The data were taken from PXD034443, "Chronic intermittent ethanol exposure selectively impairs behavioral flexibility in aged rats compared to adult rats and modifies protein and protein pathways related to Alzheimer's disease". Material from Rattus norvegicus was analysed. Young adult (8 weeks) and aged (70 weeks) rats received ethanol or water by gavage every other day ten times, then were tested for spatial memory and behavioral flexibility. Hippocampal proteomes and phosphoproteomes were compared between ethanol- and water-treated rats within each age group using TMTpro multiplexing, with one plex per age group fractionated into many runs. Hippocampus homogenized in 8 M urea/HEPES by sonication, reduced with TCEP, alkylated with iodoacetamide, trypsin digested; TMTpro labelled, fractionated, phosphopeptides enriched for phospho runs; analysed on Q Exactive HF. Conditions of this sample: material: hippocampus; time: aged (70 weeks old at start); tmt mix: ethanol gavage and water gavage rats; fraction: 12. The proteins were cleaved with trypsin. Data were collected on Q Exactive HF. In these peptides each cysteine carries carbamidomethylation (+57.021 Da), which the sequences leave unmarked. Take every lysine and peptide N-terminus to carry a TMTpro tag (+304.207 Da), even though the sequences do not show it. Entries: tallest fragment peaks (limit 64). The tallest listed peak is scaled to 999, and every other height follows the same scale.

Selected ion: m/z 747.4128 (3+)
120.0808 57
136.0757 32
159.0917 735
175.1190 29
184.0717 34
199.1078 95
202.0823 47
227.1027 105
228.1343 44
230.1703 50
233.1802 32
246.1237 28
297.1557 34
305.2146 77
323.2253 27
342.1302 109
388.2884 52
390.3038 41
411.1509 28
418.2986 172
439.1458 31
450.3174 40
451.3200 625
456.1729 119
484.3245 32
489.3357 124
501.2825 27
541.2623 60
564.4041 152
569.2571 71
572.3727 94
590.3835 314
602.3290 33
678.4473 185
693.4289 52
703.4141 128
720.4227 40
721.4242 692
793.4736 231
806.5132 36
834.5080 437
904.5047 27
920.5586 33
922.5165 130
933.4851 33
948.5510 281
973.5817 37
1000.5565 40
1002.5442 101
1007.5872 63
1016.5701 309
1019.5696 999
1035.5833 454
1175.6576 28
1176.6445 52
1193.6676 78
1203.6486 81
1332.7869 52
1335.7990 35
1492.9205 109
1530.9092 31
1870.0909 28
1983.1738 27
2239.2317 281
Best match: IATMLNSWPEDNIK
Estimated confidence: 99%
Runners-up: none found
Mods: only the fixed ones
Molecular formula: C88[13C]14H164N20[15N]4O29S
Theoretical neutral mass: 2239.2168 Da
Residues the ladder does not order: none
Annotated peaks:
120.0808 57 ?
136.0757 32 ?
159.0917 735 Imm-W
175.1190 29 ?
184.0717 34 NS-H2O internal
199.1078 95 PE-CO internal
202.0823 47 NS internal
227.1027 105 PE internal
228.1343 44 LN internal
230.1703 50 ?
233.1802 32 ?
246.1237 28 ?
297.1557 34 ?
305.2146 77 whole tag
323.2253 27 ?
342.1302 109 PED internal
388.2884 52 ?
390.3038 41 a1
411.1509 28 ?
418.2986 172 b1
439.1458 31 ?
450.3174 40 ?
451.3200 625 y1
456.1729 119 PEDN internal
484.3245 32 ?
489.3357 124 b2
501.2825 27 y6-H2O²⁺
541.2623 60 ?
564.4041 152 y2
569.2571 71 PEDNI internal
572.3727 94 b3-H2O
590.3835 314 b3
602.3290 33 ?
678.4473 185 y3
693.4289 52 a4
703.4141 128 b4-H2O
720.4227 40 ?
721.4242 692 b4
793.4736 231 y4
806.5132 36 a5
834.5080 437 b5
904.5047 27 y5-H2O
920.5586 33 a6
922.5165 130 y5
933.4851 33 ?
948.5510 281 b6
973.5817 37 ?
1000.5565 40 ?
1002.5442 101 y6-NH3
1007.5872 63 a7
1016.5701 309 ?
1019.5696 999 y6
1035.5833 454 b7
1175.6576 28 ?
1176.6445 52 ?
1193.6676 78 ?
1203.6486 81 b8-H2O
1332.7869 52 ?
1335.7990 35 ?
1492.9205 109 ?
1530.9092 31 ?
1870.0909 28 ?
1983.1738 27 ?
2239.2317 281 ?